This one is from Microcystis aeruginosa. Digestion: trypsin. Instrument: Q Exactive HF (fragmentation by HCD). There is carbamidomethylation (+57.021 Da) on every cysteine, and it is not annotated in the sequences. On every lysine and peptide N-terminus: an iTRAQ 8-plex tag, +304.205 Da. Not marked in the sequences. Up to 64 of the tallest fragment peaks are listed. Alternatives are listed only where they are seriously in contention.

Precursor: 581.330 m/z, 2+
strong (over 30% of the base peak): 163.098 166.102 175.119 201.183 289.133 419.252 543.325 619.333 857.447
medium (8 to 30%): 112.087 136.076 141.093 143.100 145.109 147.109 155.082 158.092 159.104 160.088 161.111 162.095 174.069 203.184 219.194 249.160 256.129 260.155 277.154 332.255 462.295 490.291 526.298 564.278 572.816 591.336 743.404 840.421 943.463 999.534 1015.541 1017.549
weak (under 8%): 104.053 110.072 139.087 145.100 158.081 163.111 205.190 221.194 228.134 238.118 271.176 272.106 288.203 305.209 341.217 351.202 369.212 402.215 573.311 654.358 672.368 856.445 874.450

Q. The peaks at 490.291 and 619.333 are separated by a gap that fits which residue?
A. The peaks are 129.042 apart, matching glutamate (E) with residue mass 129.043.

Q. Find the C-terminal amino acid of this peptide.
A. R (arginine).

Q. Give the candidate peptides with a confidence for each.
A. {"NAEPGTIR": "98%"}

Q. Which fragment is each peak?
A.
m/z 175.119: y(1)
m/z 543.325: y(5)
m/z 619.333: b(3)
m/z 419.252: b(1)
m/z 526.298: y(5)-17
m/z 490.291: b(2)
m/z 158.092: y(1)-17
m/z 743.404: y(7)
m/z 256.129: internal PGT
m/z 572.816: prec-17(2+)
m/z 155.082: internal PG
m/z 462.295: a(2)
m/z 591.336: a(3)
m/z 112.087: immonium R-17
m/z 238.118: internal PGT-18
m/z 271.176: y(2)-17
m/z 856.445: b(6)-18
m/z 369.212: internal PGTI
m/z 672.368: y(6)
m/z 288.203: y(2)
m/z 874.450: b(6)
m/z 654.358: y(6)-18

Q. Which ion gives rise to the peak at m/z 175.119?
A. The ion y(1) gives the peak at m/z 175.119; it corresponds to the last residue (R), charge 1+.

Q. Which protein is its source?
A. Nucleoside diphosphate kinase (ndk, B0JHT4), residues 95 to 102.

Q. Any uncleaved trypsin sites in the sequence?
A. Zero missed sites.